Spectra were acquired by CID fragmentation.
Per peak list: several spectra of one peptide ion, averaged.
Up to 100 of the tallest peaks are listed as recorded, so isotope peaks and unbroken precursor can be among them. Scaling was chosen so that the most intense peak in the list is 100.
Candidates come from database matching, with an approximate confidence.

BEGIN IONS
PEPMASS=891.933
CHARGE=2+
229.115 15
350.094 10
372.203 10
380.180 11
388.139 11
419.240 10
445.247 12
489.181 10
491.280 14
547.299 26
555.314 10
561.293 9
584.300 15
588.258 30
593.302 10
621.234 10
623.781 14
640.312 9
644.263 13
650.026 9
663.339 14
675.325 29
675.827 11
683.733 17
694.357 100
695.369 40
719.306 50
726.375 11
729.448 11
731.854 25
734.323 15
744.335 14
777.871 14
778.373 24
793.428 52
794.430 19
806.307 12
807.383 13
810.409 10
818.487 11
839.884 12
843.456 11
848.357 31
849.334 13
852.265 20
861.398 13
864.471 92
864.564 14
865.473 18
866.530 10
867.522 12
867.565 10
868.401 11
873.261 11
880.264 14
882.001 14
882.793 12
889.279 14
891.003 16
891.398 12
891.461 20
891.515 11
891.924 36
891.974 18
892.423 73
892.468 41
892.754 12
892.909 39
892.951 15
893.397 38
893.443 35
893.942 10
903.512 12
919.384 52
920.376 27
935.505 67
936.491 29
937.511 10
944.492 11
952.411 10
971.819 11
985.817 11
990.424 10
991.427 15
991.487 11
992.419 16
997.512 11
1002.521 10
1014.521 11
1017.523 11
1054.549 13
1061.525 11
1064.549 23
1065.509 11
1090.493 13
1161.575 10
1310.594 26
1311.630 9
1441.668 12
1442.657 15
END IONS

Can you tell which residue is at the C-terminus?
Arginine [R].

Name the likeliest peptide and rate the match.
VEIMDMEAAVFGAMLR
Est. probability: 99%
Alternative assignments: nothing close

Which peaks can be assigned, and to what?
229.115 b2, 419.240 y3, 547.299 y5, 588.258 b5, 694.357 y6, 695.369 y6 isotope, 719.306 b6, 777.871 y14^2, 778.373 y14^2 isotope, 793.428 y7, 794.430 y7 isotope, 848.357 b7, 864.471 y8, 865.473 y8 isotope, 891.398 a8, 891.924 precursor^2, 892.423 precursor^2 isotope, 919.384 b8, 920.376 b8 isotope, 935.505 y9, 990.424 b9, 1064.549 y10, 1310.594 y12, 1441.668 y13, 1442.657 y13 isotope

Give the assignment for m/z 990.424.
m/z 990.424 is labelled b9, which refers to the first 9 residues (VEIMDMEAA), charge 1+.

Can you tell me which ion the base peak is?
The identity of the m/z 694.357 peak is y6: the last 6 residues (FGAMLR), charge 1+.

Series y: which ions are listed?
y3, y5, y6, y7, y8, y9, y10, y12, y13 and y14.

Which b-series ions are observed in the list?
b2, b5, b6, b7, b8 and b9.